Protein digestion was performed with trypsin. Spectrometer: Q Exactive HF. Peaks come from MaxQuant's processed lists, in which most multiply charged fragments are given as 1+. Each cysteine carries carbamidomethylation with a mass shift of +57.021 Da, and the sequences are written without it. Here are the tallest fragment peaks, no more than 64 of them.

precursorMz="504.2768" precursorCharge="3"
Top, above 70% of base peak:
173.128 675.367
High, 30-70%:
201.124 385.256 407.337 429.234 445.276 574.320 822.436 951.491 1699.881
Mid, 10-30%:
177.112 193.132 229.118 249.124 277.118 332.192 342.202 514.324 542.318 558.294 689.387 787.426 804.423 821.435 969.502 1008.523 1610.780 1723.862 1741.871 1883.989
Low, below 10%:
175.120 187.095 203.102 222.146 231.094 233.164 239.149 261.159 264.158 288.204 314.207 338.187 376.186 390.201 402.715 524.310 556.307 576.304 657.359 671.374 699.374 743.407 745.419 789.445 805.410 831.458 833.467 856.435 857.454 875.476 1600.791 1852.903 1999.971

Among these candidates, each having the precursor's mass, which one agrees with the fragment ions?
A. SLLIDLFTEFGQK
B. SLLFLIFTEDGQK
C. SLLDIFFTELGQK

Candidate C. How many b and y ions match? 6 for A, 3 for B and 12 for C.

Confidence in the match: almost certain, 99%
Peak identities: {"675.367": "y(6)", "173.128": "a(2)", "822.436": "y(7)", "201.124": "b(2)", "574.320": "y(5)", "429.234": "b(4)", "445.276": "y(4)", "951.491": "y(8)-H2O", "332.192": "y(3)", "969.502": "y(8)", "249.124": "internal-FT", "542.318": "b(5)", "342.202": "internal-LLD", "689.387": "b(6)", "229.118": "internal-LD", "804.423": "y(7)-H2O", "514.324": "a(5)", "524.310": "b(5)-H2O", "314.207": "b(3)", "556.307": "y(5)-H2O", "657.359": "y(6)-H2O", "338.187": "y(6) 2+", "805.410": "y(7)-NH3", "671.374": "b(6)-H2O", "402.715": "y(7)-H2O 2+", "233.164": "internal-IF-CO", "261.159": "internal-IF", "376.186": "internal-DIF"}